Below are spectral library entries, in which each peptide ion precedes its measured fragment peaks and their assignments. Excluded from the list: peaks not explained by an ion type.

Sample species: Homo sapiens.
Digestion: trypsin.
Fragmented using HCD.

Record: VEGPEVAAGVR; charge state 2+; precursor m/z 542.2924
127.085	92	internal GP-CO
143.080	71	internal AA
155.080	127	internal GP
175.119	111	y1
199.107	56	internal PE-CO
201.123	433	a2
227.102	147	internal PE
229.118	262	b2
266.113	43	internal EGP-H2O
284.124	207	internal EGP
286.139	72	b3
326.171	68	internal PEV
331.208	100	y3
355.196	51	a4
383.191	38	b4
399.726	231	y8++
402.245	240	y4
473.282	713	y5
572.350	450	y6
683.382	80	y7-H2O
701.393	291	y7
798.445	193	y8
838.438	56	y9-NH3
855.467	999	y9
966.499	90	y10-H2O
984.509	211	y10
Estimated probability: 99%

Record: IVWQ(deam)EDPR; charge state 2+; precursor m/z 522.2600
159.092	142	imm(W)
185.165	556	a2
213.159	269	b2
272.171	999	y2
316.129	95	internal WQ(deam)
407.671	35	y6-NH3++
408.171	35	y6-NH3++ 13C
416.182	135	y6++
516.242	93	y4
560.200	133	internal WQ(deam)ED
645.286	126	y5
772.352	34	b6
831.361	900	y6
930.433	52	y7
Estimated probability: 99%